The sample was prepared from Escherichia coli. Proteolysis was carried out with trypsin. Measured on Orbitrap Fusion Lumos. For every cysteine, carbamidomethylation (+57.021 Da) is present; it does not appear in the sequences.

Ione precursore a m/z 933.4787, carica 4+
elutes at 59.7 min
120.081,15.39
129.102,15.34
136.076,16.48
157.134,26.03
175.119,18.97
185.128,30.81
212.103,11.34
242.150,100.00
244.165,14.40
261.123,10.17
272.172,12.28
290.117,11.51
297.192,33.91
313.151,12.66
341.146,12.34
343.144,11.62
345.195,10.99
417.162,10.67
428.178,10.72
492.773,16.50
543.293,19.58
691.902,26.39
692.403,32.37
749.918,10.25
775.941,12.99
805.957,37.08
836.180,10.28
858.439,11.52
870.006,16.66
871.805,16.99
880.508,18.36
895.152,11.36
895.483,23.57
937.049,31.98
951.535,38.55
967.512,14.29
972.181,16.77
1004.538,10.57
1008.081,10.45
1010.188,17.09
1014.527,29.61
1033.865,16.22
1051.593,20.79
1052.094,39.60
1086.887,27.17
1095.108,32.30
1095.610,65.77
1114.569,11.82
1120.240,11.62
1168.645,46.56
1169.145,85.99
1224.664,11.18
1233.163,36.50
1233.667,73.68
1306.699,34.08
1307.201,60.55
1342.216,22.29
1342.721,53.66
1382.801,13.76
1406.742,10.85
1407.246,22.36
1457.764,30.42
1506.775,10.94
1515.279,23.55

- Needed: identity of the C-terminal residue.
  R, arginine.

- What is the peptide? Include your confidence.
  LAGMTGTADTEAFEFSSIYKLDTVVVPTNRPMIR
Probability correct: 99%

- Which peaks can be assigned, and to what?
  Imm-F at 120.08, Imm-Y at 136.08, a2 at 157.13, y1 at 175.12, b2 at 185.13, b3 at 242.15, int GMT at 290.12, int PTN at 313.15, int ADTE at 417.16, y8++ at 492.77, y12++ at 691.90, y12++ isotope at 692.40, y14++ at 805.96, y15++ at 870.01, y23+++ at 895.15, y23+++ isotope at 895.48, y16++ at 951.54, y8-NH3 at 967.51, y17++ at 1008.08, y26+++ at 1010.19, y27+++ at 1033.87, y18++ at 1051.59, y18++ isotope at 1052.09, y19++ at 1095.11, y19++ isotope at 1095.61, y30+++ at 1120.24, y20++ at 1168.65, y20++ isotope at 1169.15, y21-NH3++ at 1224.66, y21++ at 1233.16, y21++ isotope at 1233.67, y22++ at 1306.70, y22++ isotope at 1307.20, y23++ at 1342.22, y23++ isotope at 1342.72, y12 at 1382.80, y24++ at 1406.74, y24++ isotope at 1407.25

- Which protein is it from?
  Protein translocase subunit SecA (secA, Q8X996), residues 387 to 420.

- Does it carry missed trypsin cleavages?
  1 skipped, after K20.

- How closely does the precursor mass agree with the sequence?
  The deviation from the calculated m/z of 933.4759 is +3.0 ppm.